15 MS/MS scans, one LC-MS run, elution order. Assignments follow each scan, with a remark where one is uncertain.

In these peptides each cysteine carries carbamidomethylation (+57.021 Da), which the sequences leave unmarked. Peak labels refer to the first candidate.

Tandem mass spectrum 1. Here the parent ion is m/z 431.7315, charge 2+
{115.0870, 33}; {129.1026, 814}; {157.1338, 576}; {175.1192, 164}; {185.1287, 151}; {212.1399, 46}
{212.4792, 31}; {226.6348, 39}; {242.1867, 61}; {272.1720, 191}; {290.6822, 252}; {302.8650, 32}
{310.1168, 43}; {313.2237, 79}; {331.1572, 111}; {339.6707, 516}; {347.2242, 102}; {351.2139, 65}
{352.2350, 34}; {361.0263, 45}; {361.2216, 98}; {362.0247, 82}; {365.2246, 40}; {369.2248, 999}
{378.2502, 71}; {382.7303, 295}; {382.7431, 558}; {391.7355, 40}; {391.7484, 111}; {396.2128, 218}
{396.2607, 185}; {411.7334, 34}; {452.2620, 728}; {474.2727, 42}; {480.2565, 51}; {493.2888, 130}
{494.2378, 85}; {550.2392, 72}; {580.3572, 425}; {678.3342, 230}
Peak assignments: 369.2248: y3 | 452.2620: y4-H3PO4 | 157.1338: a2 | 382.7431: p-H3PO4(2+) | 339.6707: y5(2+) | 580.3572: y5-H3PO4 | 290.6822: y5-H3PO4(2+) | 678.3342: y5 | 396.2128: y6(2+) | 272.1720: y2 | 396.2607: b4-H3PO4 | 175.1192: y1 | 185.1287: b2 | 331.1572: y5-NH3(2+) | 347.2242: y6-H3PO4(2+) | 494.2378: b4 | 313.2237: b3 | 550.2392: y4 | 351.2139: y3-H2O | 242.1867: internal LK | 310.1168: internal KT(+79.97) | 226.6348: y4-H3PO4(2+)
Rank 1: ALKT(+79.97)PPR, probability 99%
Error: +1.3 ppm; Intensity explained: 74%; Organism: Homo sapiens; Peptide ends: one end was not made by the enzyme

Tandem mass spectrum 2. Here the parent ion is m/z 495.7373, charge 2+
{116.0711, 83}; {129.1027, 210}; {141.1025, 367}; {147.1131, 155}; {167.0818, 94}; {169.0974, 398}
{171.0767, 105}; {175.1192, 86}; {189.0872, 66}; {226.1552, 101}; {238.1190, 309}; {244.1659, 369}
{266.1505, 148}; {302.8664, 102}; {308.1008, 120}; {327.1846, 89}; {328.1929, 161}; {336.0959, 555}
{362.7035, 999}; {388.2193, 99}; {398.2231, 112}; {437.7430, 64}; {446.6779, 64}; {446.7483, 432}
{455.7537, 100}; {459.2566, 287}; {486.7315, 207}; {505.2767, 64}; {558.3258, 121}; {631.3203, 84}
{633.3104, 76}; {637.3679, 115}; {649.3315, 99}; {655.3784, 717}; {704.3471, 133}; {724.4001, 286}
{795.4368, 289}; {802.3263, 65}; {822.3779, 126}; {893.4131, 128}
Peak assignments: 362.7035: y8-H3PO4(2+) | 655.3784: y7 | 336.0959: b3 | 446.7483: p-H3PO4(2+) | 169.0974: b2 | 244.1659: y2 | 141.1025: a2 | 238.1190: b3-H3PO4 | 795.4368: y9-H3PO4 | 459.2566: y5 | 724.4001: y8-H3PO4 | 129.1027: y1-H2O | 486.7315: p-H2O(2+) | 328.1929: y7(2+) | 147.1131: y1 | 893.4131: y9 | 822.3779: y8 | 558.3258: y6 | 308.1008: a3 | 637.3679: y7-H2O | 398.2231: y9-H3PO4(2+) | 226.1552: y2-H2O | 388.2193: y4 | 649.3315: b8-H3PO4 | 505.2767: b6-H3PO4
Rank 1: PAS(+79.97)PVAGSPK, probability 99%
Error: +1.7 ppm; Intensity explained: 83%; Organism: Homo sapiens

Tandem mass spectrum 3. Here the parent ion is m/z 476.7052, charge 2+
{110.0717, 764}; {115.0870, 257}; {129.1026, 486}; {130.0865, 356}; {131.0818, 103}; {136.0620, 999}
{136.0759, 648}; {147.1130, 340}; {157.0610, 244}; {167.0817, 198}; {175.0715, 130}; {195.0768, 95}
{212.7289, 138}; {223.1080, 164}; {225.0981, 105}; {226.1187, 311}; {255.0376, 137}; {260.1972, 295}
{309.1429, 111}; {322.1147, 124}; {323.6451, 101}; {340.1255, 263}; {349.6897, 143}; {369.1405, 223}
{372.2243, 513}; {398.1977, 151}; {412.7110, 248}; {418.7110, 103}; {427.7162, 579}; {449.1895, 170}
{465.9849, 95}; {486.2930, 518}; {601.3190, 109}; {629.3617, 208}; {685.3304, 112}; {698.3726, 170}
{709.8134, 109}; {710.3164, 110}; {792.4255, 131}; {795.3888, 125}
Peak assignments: 427.7162: p-H3PO4(2+) | 486.2930: y4 | 129.1026: y1-H2O | 130.0865: y1-NH3 | 147.1130: y1 | 260.1972: y2 | 157.0610: b2-H3PO4 | 369.1405: b4-H3PO4 | 698.3726: y6 | 349.6897: y6(2+) | 255.0376: b2 | 601.3190: y5
Rank 1: SS(+79.97)PDPELK, probability 60%; S(+79.97)SPDPELK, probability 40%
Too few site-determining ions to place the modification firmly.
Organism: Homo sapiens

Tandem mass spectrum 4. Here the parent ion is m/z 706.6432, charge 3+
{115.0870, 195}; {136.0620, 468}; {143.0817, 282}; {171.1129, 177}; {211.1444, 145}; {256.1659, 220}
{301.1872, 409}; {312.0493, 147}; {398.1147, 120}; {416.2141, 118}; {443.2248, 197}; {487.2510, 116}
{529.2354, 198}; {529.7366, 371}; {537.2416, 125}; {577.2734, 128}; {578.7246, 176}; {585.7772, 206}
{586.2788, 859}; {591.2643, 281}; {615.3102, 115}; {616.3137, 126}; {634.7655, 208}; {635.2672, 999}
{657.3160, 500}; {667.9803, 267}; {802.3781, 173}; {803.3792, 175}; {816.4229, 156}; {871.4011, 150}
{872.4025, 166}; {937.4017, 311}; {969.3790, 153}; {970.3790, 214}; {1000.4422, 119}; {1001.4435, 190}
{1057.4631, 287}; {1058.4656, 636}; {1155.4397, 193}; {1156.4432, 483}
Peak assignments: 937.4017: b10 | 591.2643: y11(2+) | 443.2248: y4-NH3 | 171.1129: b2 | 816.4229: y8 | 537.2416: b6
Rank 1: IGHGGDPSSEPTS(+79.97)PASTPSTR, probability 55%

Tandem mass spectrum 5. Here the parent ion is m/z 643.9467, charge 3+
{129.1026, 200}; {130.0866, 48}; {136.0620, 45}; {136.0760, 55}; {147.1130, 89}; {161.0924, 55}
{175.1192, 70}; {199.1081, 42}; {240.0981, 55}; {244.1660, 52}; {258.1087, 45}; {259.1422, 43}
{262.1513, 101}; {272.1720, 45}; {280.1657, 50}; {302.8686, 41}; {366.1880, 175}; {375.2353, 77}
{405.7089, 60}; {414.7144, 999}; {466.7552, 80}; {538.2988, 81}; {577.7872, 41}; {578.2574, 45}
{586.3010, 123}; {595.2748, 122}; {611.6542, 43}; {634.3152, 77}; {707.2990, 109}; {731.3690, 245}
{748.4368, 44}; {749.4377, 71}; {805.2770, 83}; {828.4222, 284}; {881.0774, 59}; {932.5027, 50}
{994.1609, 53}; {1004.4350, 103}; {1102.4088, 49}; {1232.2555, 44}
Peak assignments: 414.7144: y8(2+) | 828.4222: y8 | 731.3690: y7 | 366.1880: y7(2+) | 1004.4350: b11-H3PO4 | 262.1513: y2 | 634.3152: y6 | 175.1192: y1 | 405.7089: y8-H2O(2+) | 1102.4088: b11 | 199.1081: a2
Rank 1: EPAPPN(+0.98)GS(+79.97)AAEPPTEAASR, probability 80%

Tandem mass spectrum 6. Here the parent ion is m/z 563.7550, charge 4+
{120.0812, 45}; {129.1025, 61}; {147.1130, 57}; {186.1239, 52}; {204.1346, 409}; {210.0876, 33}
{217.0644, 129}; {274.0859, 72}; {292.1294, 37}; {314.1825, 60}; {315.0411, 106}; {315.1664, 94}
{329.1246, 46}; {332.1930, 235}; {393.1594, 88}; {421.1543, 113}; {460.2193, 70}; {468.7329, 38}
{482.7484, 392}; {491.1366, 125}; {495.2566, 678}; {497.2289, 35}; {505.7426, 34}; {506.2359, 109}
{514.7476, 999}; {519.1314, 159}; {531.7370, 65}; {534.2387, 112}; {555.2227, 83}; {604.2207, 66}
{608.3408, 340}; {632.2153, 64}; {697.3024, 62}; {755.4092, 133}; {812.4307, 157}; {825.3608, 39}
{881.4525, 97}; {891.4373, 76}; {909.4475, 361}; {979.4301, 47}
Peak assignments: 519.1314: b4 | 217.0644: b2-H3PO4 | 491.1366: a4 | 421.1543: b4-H3PO4 | 534.2387: b5-H3PO4 | 506.2359: y9-H2O(2+) | 315.0411: b2 | 274.0859: b3-H3PO4 | 604.2207: a5 | 632.2153: b5 | 697.3024: b6-H3PO4 | 129.1025: y1-H2O | 147.1130: y1 | 120.0812: imm. F | 825.3608: b7-H3PO4 | 505.7426: b9-H3PO4(2+)
Rank 1: M(+15.99)S(+79.97)GFIYQGKLPTTGMTIT(+79.97)K at M+2, probability 30%; M(+15.99)S(+79.97)GFIYQGKLPTTGMT(+79.97)ITK at M+2, probability 25%; M(+15.99)S(+79.97)GFIYQGKLPTT(+79.97)GMTITK at M+2, probability 20%; M(+15.99)S(+79.97)GFIYQGKLPT(+79.97)TGMTITK at M+2, probability 15%
Too few site-determining ions to place the modification firmly.
Organism: Homo sapiens

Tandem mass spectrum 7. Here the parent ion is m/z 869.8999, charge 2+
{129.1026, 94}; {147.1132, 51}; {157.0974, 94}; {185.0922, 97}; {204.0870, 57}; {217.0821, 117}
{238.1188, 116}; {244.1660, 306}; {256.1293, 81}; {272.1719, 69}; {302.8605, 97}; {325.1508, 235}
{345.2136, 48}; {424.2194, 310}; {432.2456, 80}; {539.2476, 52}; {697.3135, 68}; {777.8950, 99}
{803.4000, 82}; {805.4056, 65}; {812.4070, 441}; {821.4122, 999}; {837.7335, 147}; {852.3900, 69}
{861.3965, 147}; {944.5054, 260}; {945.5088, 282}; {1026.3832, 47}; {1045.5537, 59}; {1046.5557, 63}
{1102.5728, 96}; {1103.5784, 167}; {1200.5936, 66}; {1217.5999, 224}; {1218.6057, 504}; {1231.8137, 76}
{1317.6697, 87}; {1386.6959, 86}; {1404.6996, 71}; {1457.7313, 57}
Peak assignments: 424.2194: b5-H3PO4 | 244.1660: y2 | 945.5088: y9 isotope | 944.5054: y9 | 325.1508: b4-H3PO4 | 1217.5999: y12 | 238.1188: b3-H2O | 185.0922: b2 | 1102.5728: y11 | 129.1026: y1-H2O | 157.0974: a2 | 256.1293: b3 | 432.2456: y4 | 697.3135: b8-H3PO4 | 1046.5557: y10 isotope | 1045.5537: y10 | 539.2476: b6-H3PO4 | 147.1132: y1 | 345.2136: y3
Rank 1: SPAS(+79.97)VN(+0.98)GTPSSQLSTPK, probability 90%
Error: +1.7 ppm; Intensity explained: 42%; Organism: Homo sapiens

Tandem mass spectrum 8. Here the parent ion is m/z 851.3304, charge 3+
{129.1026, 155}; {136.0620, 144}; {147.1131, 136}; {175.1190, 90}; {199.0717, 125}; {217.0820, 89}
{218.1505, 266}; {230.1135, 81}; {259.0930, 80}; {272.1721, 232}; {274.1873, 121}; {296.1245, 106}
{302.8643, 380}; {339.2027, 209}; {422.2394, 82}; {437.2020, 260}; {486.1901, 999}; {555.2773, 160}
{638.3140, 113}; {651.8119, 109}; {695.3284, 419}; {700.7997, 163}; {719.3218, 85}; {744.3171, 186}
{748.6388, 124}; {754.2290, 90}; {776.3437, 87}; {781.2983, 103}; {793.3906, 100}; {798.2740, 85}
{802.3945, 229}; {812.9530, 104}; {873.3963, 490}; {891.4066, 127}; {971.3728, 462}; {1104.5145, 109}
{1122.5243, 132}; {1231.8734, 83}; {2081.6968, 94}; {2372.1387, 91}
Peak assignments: 486.1901: y9(2+) | 873.3963: y9-H3PO4 | 971.3728: y9 | 218.1505: y2 | 437.2020: y9-H3PO4(2+) | 339.2027: internal PLQ | 555.2773: b5 | 129.1026: y1-H2O | 147.1131: y1 | 199.0717: b2-H2O | 638.3140: b6-H3PO4 | 296.1245: b3-H2O | 217.0820: b2 | 776.3437: y8-H3PO4 | 719.3218: y7-H3PO4 | 259.0930: internal EE
Rank 1: ESPLQT(+79.97)PTEDGSEEPGSETS(+79.97)DAK at M+1, probability 25%; ESPLQTPTEDGS(+79.97)EEPGSETS(+79.97)DAK at M+1, probability 15%; ESPLQT(+79.97)PTEDGSEEPGSET(+79.97)SDAK at M+1, probability 10%; ESPLQT(+79.97)PTEDGSEEPGS(+79.97)ETSDAK at M+1, probability 10%
Too few site-determining ions to place the modification firmly.

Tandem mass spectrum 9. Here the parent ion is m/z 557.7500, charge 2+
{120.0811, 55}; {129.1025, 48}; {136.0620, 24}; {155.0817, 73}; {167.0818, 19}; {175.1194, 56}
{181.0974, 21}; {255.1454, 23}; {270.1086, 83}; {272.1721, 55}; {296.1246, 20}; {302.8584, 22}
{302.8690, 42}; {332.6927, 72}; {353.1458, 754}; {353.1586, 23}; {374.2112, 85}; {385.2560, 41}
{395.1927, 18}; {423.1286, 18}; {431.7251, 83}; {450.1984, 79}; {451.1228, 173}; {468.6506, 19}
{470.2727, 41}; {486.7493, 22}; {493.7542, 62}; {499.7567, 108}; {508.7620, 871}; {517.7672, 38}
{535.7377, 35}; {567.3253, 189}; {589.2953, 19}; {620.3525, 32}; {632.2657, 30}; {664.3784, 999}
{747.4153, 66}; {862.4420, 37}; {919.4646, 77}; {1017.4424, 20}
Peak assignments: 664.3784: y6 | 508.7620: p-H3PO4(2+) | 353.1458: b4-H3PO4 | 567.3253: y5 | 451.1228: b4 | 374.2112: y7-H3PO4(2+) | 270.1086: b3 | 431.7251: y8-H3PO4(2+) | 450.1984: b5-H3PO4 | 919.4646: y9-H3PO4 | 155.0817: b2 | 332.6927: y6(2+) | 747.4153: y7-H3PO4 | 175.1194: y1 | 272.1721: y2 | 470.2727: y4 | 862.4420: y8-H3PO4 | 255.1454: y2-NH3 | 1017.4424: y9 | 423.1286: a4
Rank 1: PGDT(+79.97)PPPTPR, probability 99%
Error: -0.1 ppm; Intensity explained: 85%; Organism: Homo sapiens; Peptide ends: one end was not made by the enzyme

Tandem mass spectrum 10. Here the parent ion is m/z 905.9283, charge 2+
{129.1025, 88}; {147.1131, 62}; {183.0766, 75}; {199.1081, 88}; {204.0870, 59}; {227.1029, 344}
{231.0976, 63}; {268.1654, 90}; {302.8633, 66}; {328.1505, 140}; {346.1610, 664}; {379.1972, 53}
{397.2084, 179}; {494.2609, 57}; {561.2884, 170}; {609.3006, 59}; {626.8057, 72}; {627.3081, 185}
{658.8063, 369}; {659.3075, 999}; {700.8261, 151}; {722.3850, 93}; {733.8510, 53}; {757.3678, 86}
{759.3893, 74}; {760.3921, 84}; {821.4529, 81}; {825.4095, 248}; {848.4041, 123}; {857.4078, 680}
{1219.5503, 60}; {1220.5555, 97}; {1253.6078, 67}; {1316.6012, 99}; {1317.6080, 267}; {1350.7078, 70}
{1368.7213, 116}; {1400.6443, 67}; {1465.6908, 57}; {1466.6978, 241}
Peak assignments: 346.1610: y3 | 328.1505: y3-H2O | 722.3850: b6 | 821.4529: b7 | 231.0976: y2-H2O | 609.3006: b5 | 1465.6908: b13
Rank 1: KTS(+79.97)LVIVESADNQPET, probability 60%; KT(+79.97)SLVIVESADNQPET, probability 25%
Too few site-determining ions to place the modification firmly.
Organism: Homo sapiens

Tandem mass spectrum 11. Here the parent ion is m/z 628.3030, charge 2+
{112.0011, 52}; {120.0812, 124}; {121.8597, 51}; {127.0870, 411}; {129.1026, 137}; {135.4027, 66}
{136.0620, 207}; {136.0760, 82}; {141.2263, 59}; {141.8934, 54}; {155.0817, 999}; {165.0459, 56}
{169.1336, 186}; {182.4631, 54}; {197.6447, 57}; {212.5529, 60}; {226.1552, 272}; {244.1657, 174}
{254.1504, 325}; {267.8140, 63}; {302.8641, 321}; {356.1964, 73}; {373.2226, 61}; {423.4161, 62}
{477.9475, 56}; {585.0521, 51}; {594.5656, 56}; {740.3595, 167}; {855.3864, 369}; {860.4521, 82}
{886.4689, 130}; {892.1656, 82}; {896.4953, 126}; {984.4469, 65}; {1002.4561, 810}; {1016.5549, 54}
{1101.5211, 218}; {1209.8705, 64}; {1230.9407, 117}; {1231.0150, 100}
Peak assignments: 155.0817: b2 | 1002.4561: y8 | 127.0870: a2 | 855.3864: y7 | 254.1504: b3 | 226.1552: a3 | 1101.5211: y9 | 244.1657: y2 | 740.3595: y6 | 129.1026: y1-H2O | 120.0812: imm. F | 984.4469: y8-H2O
Rank 1: GPVFDLTTT(+79.97)PK, probability 65%; GPVFDLTT(+79.97)TPK, probability 20%; GPVFDLT(+79.97)TTPK, probability 10%
Too few site-determining ions to place the modification firmly.
Organism: Homo sapiens

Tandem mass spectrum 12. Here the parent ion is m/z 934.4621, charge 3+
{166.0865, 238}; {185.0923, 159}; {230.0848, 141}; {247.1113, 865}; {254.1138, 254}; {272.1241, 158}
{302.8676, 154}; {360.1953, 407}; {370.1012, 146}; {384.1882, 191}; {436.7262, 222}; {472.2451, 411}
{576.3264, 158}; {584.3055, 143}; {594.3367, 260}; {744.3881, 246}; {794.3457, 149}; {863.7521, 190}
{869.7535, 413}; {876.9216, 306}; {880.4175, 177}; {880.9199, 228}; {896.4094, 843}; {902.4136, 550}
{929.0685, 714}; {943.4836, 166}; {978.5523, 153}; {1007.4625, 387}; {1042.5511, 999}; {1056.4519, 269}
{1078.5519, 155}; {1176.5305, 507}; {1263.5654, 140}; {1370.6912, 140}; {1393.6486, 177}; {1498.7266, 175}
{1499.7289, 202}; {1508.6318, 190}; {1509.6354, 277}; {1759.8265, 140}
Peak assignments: 1007.4625: y18-H2O(2+) | 744.3881: y6 | 1078.5519: b20-H3PO4(2+)
Rank 1: RERPKTPPSNLSPIEDAS(+79.97)PTEELR at M+2, probability 20%; RERPKTPPSNLS(+79.97)PIEDASPTEELR at M+2, probability 20%; RERPKT(+79.97)PPSNLSPIEDASPTEELR at M+2, probability 10%
Too few site-determining ions to place the modification firmly.

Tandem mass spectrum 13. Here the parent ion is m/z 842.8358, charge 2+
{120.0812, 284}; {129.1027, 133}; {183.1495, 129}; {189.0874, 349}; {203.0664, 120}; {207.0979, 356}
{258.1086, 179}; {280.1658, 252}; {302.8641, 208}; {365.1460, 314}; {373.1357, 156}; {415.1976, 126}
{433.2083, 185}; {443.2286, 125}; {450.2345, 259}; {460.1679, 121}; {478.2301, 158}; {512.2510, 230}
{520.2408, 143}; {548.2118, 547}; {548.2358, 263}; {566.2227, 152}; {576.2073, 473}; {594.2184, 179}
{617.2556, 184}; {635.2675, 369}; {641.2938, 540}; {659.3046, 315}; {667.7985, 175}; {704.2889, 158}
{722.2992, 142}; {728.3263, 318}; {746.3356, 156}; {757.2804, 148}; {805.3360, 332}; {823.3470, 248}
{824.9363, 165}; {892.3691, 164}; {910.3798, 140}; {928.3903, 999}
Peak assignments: 928.3903: y9 | 576.2073: b5-H2O | 635.2675: internal PTFSDS | 207.0979: y2 | 189.0874: a2 | 659.3046: b6-H3PO4 | 120.0812: imm. F | 548.2358: internal PTFSD | 823.3470: y8-H2O | 433.2083: internal SPTF | 594.2184: b5 | 746.3356: b7-H3PO4 | 566.2227: a5 | 757.2804: b6 | 910.3798: y9-H2O
Rank 1: ESS(+79.97)PLYSPTFSDSTS, probability 70%; ES(+79.97)SPLYSPTFSDSTS, probability 20%
Too few site-determining ions to place the modification firmly.
Organism: Homo sapiens

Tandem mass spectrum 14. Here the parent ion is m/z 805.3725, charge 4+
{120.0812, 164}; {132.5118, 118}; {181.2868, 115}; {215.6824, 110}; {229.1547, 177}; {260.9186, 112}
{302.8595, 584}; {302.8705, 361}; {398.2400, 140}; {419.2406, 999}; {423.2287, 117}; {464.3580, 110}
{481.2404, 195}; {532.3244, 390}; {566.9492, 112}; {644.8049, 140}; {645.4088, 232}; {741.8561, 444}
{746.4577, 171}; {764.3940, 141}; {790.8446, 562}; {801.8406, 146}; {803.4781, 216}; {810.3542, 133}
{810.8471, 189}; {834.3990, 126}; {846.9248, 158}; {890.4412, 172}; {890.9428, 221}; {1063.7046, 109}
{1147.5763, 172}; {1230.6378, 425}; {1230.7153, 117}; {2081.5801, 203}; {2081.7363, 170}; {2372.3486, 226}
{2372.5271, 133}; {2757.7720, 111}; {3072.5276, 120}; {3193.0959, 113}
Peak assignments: 419.2406: y3 | 532.3244: y4 | 645.4088: y5 | 803.4781: y7 | 481.2404: b5 | 1147.5763: y10 | 746.4577: y6 | 120.0812: imm. F | 764.3940: b8-H3PO4
Rank 1: PGPTQT(+79.97)LSPNGENNNDIIQDNN(+0.98)GTIIPFR at M+1, probability 55%; PGPTQT(+79.97)LSPN(+0.98)GENNNDIIQDNNGTIIPFR at M+1, probability 15%; PGPTQT(+79.97)LSPNGENNNDIIQDN(+0.98)NGTIIPFR at M+1, probability 10%

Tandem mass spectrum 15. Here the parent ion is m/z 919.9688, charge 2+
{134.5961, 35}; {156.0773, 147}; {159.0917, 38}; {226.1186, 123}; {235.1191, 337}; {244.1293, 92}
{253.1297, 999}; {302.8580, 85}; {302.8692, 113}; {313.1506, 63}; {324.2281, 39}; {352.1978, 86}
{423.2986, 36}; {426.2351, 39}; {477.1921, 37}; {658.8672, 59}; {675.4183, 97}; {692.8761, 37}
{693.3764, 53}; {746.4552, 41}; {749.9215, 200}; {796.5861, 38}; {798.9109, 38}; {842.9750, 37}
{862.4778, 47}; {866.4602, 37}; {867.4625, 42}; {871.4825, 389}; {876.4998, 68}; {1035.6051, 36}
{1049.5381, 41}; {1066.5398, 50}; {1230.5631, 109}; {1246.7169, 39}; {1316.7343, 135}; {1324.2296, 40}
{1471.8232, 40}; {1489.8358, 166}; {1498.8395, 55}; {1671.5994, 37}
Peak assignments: 253.1297: y2 | 235.1191: y2-H2O | 156.0773: y1 | 226.1186: b3-H2O | 675.4183: y6 | 244.1293: b3 | 352.1978: y3 | 693.3764: y13-H3PO4(2+) isotope | 1066.5398: b11-H3PO4 | 746.4552: y7 | 426.2351: b5-H3PO4 | 324.2281: internal PIL | 692.8761: y13-H3PO4(2+) | 866.4602: b9-H3PO4 | 423.2986: internal PILV
Rank 1: GSVIS(+79.97)PTELEAPILVPH, probability 95%; GSVISPT(+79.97)ELEAPILVPH, probability 5%
Too few site-determining ions to place the modification firmly.
Error: +0.2 ppm; Intensity explained: 53%; Organism: Homo sapiens; Peptide ends: one end was not made by the enzyme

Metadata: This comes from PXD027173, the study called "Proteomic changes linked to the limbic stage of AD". The biological source of the sample is Homo sapiens. Conditions of this sample: material: brain tissue, entorhinal cortex; clinical group: Alzheimer's disease (Braak stage III-IV); extract: Fe(III)-IMAC phosphopeptide enrichment. Protease for the digest: trypsin. Instrument: Q Exactive HF (fragmentation by HCD).